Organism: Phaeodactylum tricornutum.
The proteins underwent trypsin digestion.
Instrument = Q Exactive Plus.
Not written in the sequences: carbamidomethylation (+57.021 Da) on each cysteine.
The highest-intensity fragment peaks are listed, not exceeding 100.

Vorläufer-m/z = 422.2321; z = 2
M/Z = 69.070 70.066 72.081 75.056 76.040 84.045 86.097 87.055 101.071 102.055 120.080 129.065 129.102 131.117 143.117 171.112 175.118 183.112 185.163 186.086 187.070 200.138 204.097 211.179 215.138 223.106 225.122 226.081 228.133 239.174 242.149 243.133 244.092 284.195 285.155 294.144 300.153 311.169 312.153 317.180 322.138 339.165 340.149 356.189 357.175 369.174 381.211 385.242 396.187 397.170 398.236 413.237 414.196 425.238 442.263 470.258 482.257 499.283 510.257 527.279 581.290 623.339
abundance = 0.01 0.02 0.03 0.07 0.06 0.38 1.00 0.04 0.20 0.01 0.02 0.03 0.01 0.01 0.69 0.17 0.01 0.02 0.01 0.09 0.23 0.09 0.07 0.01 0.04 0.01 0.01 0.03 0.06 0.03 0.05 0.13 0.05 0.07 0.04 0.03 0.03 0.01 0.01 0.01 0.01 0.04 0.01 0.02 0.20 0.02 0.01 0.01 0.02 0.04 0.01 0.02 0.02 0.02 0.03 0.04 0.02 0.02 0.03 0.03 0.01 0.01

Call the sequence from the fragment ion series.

The neutral mass is 842.450 Da for the 2+ precursor at m/z 422.2321.

The y ions, taken from the C-terminus, build up from water plus a proton (19.018):
y1 76.040: +57.022 = G
y2 204.097: +128.057 = Q
y3 317.180: +113.083 = L/I
From the last y ion to the whole peptide (MH+): 526.28 = an unassigned stretch

The b-ion series, read from the N-terminus, with a start of 1.007 (one proton):
b2 171.112: +170.105 = a gap that could be A + V, or G + L/I
b3 284.195: +113.083 = L/I
b4 413.237: +129.042 = E
b5 527.279: +114.042 = N
Taking water and the last b ion from MH+ leaves 298.17 = an unassigned stretch

So far the sequence reads [170.105 Da]LENLQG, with masses in place of the unread parts. I and L are not distinguished.

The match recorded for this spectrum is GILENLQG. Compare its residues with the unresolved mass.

- GI: calculated 170.106, observed 170.105
Whole peptide: calculated 842.450 Da, measured 842.450.

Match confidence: almost certain, 99%
Matched peaks:
m/z 86.10: immonium L/I
m/z 143.12: a2
m/z 84.05: immonium E-H2O
m/z 187.07: y2-NH3
m/z 101.07: immonium Q
m/z 357.18: LEN internal
m/z 171.11: b2
m/z 243.13: LE internal
m/z 186.09: y2-H2O
m/z 200.14: NL-CO internal
m/z 204.10: y2
m/z 284.20: b3
m/z 76.04: y1
m/z 228.13: NL internal
m/z 244.09: EN internal
m/z 242.15: LQ internal
m/z 215.14: LE-CO internal
m/z 339.17: LEN-H2O internal
m/z 87.06: immonium N
m/z 470.26: ILEN internal
m/z 300.15: y3-NH3
m/z 527.28: b5
m/z 226.08: EN-H2O internal
m/z 510.26: b5-NH3
m/z 414.20: y4-NH3
m/z 356.19: NLQ internal
m/z 413.24: b4
m/z 499.28: a5
m/z 102.06: immonium E
m/z 225.12: LE-H2O internal
m/z 623.34: b6-NH3
m/z 385.24: a4
m/z 317.18: y3